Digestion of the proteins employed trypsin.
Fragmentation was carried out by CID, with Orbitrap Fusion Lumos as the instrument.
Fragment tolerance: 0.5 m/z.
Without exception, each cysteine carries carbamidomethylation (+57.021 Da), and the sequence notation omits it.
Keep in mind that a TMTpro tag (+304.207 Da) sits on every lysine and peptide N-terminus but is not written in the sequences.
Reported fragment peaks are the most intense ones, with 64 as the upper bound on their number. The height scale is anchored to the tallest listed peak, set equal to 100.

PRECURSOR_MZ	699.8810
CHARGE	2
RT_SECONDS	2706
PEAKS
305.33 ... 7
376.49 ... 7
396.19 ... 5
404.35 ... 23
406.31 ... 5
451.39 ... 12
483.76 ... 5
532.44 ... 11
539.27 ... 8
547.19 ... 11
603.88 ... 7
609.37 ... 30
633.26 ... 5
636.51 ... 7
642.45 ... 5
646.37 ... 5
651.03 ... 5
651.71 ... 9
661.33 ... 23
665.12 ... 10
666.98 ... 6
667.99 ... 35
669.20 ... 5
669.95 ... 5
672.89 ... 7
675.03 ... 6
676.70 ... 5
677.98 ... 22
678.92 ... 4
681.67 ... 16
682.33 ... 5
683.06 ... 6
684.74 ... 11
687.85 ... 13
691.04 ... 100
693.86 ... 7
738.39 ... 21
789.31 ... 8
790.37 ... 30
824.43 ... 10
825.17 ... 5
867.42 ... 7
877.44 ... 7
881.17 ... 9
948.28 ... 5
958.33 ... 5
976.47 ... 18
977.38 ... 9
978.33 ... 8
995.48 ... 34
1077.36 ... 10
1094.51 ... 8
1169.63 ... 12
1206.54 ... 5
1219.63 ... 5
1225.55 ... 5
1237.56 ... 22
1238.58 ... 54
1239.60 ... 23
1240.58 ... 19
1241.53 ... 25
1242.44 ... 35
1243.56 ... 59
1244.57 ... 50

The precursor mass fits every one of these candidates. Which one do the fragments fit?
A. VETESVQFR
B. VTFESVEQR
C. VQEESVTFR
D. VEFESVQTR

Option C, VQEESVTFR. Matched b and y ion counts: 4 for A, 2 for B, 12 for C and 2 for D.

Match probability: 99%
Fragment annotation: 691.04 parent-H2O++, 995.48 y8+, 609.37 y5+, 790.37 b4+, 661.33 b3+, 404.35 b1+, 738.39 y6+, 976.47 b6+, 532.44 b2+, 1077.36 b7+, 977.38 b6+ M+1, 877.44 b5+, 867.42 y7+, 376.49 a1+, 406.31 y3-NH3+, 633.26 a3+, 1206.54 b8-H2O+